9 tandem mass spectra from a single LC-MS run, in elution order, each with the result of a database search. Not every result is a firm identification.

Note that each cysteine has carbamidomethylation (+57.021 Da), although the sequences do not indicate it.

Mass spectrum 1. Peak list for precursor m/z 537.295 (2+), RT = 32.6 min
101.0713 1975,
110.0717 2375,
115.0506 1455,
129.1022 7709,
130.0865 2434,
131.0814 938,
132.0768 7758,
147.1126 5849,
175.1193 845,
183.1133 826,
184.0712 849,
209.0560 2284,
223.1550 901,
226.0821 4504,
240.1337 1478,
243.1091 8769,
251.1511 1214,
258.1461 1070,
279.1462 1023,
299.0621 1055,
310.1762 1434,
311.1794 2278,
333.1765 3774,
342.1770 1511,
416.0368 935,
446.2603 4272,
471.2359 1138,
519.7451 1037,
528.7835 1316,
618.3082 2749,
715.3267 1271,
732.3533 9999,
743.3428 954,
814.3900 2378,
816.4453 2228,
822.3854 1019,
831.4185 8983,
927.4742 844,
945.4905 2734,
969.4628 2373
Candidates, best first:
1) KELQDEAIK (confidence 0.99)
Cleavages seen: 5 of 8
What each peak is: 101.0713 imm Q, 129.1022 y1-H2O, 130.0865 y1-NH3, 147.1126 y1, 240.1337 b2-H2O, 258.1461 b2, 279.1462 y5-H2O++, 528.7835 p-NH3++, 743.3428 b6, 814.3900 b7, 816.4453 y7, 927.4742 b8, 945.4905 y8
Further peaks fit a co-eluting peptide: NQVNGDLGEK, charge 2, m/z 537.26; its peaks: 243.1091 b2, 333.1765 y3, 342.1770 b3, 446.2603 y4, 618.3082 y6, 732.3533 y7, 831.4185 y8

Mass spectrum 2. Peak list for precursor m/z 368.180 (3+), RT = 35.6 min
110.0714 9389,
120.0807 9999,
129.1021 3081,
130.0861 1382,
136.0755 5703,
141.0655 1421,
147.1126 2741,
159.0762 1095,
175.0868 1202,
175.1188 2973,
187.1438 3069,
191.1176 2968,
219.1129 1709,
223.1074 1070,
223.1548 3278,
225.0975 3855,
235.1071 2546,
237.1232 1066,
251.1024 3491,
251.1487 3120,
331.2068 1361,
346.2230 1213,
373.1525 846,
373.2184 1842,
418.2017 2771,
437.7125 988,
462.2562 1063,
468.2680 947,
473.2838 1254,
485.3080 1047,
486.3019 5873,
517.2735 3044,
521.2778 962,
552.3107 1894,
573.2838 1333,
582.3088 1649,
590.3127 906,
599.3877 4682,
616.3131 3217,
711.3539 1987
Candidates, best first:
1) IDYENHGVR (confidence 0.99)
Cleavages seen: 6 of 8
What each peak is: 110.0714 imm H, 136.0755 imm Y, 175.1188 y1, 331.2068 y3, 437.7125 y7++, 468.2680 y4, 582.3088 y5, 711.3539 y6

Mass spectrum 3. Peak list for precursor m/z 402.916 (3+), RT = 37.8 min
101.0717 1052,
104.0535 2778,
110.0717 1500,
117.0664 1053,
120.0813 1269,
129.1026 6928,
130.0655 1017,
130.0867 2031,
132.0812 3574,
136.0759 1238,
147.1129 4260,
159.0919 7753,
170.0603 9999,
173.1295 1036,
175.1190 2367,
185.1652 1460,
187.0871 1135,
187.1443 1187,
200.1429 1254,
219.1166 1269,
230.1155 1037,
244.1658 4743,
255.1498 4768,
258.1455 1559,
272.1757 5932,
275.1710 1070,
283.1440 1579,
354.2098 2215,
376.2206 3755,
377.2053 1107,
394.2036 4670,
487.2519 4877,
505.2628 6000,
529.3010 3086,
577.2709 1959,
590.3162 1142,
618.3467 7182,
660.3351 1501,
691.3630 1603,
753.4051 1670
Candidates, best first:
1) LVLKPLHGSSR (confidence 0.55)
What each peak is: 110.0717 imm H, 175.1190 y1, 185.1652 a2, 377.2053 y7++, 753.4051 y7

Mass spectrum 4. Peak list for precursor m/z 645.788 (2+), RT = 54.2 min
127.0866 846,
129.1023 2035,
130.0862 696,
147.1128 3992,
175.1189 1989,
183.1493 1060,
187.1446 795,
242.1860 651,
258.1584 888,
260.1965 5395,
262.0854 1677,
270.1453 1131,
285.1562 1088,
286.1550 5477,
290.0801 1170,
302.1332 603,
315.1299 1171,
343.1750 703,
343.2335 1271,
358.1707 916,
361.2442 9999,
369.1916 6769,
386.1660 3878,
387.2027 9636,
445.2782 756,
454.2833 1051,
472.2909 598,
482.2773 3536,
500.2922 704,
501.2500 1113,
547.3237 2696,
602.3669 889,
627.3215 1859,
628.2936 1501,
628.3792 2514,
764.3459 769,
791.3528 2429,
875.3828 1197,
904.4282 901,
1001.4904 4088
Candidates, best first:
1) CEPLSEDDVAR (confidence 0.90)
Cleavages seen: 4 of 10
What each peak is: 175.1189 y1, 262.0854 a2, 290.0801 b2, 501.2500 y9++, 791.3528 y7, 904.4282 y8, 1001.4904 y9

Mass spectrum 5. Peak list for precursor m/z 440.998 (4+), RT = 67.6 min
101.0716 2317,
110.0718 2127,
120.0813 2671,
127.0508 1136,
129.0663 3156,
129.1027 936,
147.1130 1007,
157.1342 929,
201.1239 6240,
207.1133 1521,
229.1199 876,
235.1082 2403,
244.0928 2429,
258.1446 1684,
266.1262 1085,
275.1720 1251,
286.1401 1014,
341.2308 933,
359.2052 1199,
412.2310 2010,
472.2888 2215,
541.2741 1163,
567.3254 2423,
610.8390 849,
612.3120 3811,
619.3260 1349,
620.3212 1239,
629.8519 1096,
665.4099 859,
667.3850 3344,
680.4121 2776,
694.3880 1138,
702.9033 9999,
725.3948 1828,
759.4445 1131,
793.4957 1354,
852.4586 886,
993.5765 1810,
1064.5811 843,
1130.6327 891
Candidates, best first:
1) CILPQLLYFQPIQK (confidence 0.55)
What each peak is: 101.0716 imm Q, 120.0813 imm F, 129.1027 y1-H2O, 147.1130 y1, 258.1446 y2-NH3, 275.1720 y2, 359.2052 a3, 612.3120 b5, 725.3948 b6

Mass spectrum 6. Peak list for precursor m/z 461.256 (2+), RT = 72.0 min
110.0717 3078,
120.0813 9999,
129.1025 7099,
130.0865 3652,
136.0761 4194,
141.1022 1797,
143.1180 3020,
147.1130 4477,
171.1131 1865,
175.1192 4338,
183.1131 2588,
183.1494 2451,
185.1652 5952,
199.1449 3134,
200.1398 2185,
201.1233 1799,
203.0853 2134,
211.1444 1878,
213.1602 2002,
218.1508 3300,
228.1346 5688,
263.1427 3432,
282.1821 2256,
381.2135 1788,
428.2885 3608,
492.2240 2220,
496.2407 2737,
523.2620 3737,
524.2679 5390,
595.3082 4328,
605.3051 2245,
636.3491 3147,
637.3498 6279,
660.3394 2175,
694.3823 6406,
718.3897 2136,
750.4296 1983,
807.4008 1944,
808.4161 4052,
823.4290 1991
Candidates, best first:
1) LNVVDSFK (confidence 0.99)
Cleavages seen: 6 of 7
What each peak is: 120.0813 imm F, 129.1025 y1-H2O, 130.0865 y1-NH3, 147.1130 y1, 200.1398 a2, 228.1346 b2, 381.2135 y3, 496.2407 y4, 524.2679 b5-NH3, 595.3082 y5, 694.3823 y6, 808.4161 y7

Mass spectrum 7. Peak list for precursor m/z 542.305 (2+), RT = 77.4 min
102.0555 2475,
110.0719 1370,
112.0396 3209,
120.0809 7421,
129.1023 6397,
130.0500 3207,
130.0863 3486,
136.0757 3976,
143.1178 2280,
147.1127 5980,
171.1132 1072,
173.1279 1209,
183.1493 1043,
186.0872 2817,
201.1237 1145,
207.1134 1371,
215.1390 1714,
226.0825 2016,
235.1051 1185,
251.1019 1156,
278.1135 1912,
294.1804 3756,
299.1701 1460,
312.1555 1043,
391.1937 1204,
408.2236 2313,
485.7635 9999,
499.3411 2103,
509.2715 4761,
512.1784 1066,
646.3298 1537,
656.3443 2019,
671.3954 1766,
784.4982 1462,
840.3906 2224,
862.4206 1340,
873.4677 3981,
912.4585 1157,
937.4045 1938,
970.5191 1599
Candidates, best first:
1) IPGAEDLLQK (confidence 0.90)
Cleavages seen: 3 of 9
What each peak is: 102.0555 imm E, 129.1023 y1-H2O, 130.0863 y1-NH3, 147.1127 y1, 183.1493 a2, 485.7635 y9++, 873.4677 y8, 970.5191 y9

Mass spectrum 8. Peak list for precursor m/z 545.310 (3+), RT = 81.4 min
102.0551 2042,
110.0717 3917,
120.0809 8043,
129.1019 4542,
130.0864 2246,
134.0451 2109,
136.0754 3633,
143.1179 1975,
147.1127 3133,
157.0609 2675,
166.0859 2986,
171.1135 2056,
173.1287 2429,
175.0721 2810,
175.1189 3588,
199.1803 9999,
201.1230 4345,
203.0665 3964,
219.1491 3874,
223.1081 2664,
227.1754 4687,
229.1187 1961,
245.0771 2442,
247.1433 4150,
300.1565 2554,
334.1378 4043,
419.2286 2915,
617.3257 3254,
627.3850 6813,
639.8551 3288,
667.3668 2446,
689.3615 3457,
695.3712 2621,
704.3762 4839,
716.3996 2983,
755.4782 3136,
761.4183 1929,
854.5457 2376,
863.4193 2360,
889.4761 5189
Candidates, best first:
1) ILESSSYVKPLLER (confidence 0.99)
Cleavages seen: 6 of 13
What each peak is: 102.0551 imm E, 136.0754 imm Y, 175.1189 y1, 199.1803 a2, 227.1754 b2, 627.3850 y5, 639.8551 y11++, 695.3712 y12-H2O++, 704.3762 y12++, 755.4782 y6, 854.5457 y7

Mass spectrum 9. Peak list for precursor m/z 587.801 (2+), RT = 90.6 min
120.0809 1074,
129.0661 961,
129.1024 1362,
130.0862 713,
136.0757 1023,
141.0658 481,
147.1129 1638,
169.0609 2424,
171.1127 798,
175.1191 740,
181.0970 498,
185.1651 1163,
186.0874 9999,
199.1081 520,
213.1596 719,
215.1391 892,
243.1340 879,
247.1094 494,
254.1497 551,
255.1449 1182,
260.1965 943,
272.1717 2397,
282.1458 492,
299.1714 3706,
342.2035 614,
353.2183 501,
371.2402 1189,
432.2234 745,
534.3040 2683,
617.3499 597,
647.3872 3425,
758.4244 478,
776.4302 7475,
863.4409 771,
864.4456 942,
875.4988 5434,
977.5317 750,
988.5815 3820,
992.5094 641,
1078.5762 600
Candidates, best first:
1) DPVHDFGFLK (confidence 0.90)
Cleavages seen: 3 of 9
What each peak is: 120.0809 imm F, 129.1024 y1-H2O, 130.0862 y1-NH3, 147.1129 y1, 260.1965 y2, 432.2234 y7++, 863.4409 y7

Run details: Peptides were generated by digestion with trypsin. Ion dissociation was performed by HCD.